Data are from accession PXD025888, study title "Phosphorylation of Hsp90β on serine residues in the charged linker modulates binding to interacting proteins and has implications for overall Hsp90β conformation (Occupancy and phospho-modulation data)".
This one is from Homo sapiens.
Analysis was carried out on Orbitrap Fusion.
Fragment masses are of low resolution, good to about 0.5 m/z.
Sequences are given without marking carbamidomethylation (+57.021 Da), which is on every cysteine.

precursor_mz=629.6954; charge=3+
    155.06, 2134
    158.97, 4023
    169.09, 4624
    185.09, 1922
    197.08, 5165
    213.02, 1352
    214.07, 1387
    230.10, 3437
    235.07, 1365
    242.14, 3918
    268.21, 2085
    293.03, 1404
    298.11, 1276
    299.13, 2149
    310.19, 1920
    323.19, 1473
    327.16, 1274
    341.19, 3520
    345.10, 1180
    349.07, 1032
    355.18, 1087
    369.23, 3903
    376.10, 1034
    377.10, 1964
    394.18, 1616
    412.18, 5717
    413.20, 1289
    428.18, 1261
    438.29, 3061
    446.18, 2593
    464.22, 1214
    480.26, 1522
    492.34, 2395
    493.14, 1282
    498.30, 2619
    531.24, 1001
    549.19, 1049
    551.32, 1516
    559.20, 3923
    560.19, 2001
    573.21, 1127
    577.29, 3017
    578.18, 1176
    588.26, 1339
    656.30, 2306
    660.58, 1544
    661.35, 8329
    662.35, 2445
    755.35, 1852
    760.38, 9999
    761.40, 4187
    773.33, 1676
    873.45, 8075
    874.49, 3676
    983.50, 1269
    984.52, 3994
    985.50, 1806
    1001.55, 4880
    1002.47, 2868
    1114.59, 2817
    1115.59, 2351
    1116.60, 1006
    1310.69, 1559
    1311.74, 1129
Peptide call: TGAFSIPVIQIVYETLK(+8.01)
Probability: 99%
Lower-ranked matches: none found
Molecular formula: C83[13C]6H143N17[15N]2O25
Explained intensity: 57%
Residues the ladder does not order: T1-G2, P7-V8
Assignments:
ion	m/z
y1	155.06
y2	268.21
y3	369.23
y3^2	185.09
y4	498.30
y5	661.35
y6	760.38
y7	873.45
y8	1001.55
y9	1114.59
y11	1310.69
b2	158.97
b3	230.10
b4	377.10
b5	464.22
b6	577.29
b8	773.33
y4-H2O	480.26
y8-H2O	983.50
y8-H2O^2	492.34
b5-H2O	446.18
b8-H2O	755.35
b7-H2O or y11^2	656.30
b6 M+1	578.18
y5 M+1	662.35
y6 M+1	761.40
y7 M+1	874.49
y8 M+1	1002.47
y9 M+1	1115.59
y11 M+1	1311.74